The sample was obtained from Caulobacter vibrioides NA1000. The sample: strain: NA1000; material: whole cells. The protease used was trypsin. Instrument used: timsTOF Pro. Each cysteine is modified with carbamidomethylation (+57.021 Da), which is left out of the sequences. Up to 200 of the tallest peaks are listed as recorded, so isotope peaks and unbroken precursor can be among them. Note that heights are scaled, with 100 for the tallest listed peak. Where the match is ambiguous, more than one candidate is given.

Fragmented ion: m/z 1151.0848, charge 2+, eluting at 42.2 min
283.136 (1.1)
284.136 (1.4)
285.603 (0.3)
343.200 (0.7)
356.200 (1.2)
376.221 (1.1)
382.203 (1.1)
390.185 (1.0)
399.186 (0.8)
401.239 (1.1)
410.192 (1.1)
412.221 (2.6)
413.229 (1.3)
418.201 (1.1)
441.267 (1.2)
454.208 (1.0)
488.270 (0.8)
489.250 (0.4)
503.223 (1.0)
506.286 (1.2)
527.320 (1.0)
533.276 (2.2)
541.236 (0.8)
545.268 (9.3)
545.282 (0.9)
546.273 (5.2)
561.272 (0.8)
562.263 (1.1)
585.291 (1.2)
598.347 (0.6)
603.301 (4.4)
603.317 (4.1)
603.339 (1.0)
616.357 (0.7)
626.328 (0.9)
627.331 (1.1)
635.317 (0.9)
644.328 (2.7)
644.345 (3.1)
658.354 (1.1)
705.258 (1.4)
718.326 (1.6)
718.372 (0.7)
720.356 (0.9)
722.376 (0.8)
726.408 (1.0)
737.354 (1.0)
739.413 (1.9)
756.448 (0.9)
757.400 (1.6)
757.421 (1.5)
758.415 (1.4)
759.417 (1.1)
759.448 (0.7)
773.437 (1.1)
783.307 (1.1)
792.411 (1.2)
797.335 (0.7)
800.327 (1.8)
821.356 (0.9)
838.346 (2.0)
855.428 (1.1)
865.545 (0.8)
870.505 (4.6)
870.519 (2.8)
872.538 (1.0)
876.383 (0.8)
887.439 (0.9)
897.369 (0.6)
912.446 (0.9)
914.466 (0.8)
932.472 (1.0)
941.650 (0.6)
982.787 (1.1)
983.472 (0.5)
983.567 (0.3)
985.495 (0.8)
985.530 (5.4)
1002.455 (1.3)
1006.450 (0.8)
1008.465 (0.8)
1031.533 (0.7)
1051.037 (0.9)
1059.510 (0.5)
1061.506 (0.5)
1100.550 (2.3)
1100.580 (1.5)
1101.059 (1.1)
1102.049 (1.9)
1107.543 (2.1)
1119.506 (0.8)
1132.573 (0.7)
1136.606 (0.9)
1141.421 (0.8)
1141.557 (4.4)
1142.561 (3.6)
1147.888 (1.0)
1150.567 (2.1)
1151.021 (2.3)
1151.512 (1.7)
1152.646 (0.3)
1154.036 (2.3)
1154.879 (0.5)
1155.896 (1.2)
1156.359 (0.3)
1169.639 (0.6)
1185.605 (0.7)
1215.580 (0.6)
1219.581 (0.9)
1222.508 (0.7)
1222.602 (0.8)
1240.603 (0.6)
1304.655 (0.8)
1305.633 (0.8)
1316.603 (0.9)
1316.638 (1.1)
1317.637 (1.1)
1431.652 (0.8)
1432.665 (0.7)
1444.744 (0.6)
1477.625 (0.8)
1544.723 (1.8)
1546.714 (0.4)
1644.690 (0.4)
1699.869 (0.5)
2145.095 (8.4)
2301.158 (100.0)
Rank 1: VGPGAYVLIDPSAETLN[Deamidated]GEELR, probability 0.90
Mods: deamidation on N17; Chemical formula: C101H161N25O36; Error: +0.6 ppm; Intensity explained: 58%; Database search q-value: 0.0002; Protein: Uncharacterized protein (CCNA_00728, A0A0H3C6F9); Position in protein: 49-70; Species: Caulobacter vibrioides
Fragment matches:
603.317  y5
718.326  y6
932.472  y8
1061.506  y9
1219.581  y11
1316.638  y12
1431.652  y13
1544.723  y14
2145.095  y20
382.203  b5
545.268  b6
644.345  b7
757.421  b8
870.505  b9
985.530  b10
585.291  y5-H2O
914.466  y8-H2O
626.328  b7-H2O
739.413  b8-H2O
2301.158  precursor
376.221  internal-YVL
441.267  internal-VLID
546.273  b6 isotope
1317.637  y12 isotope
1432.665  y13 isotope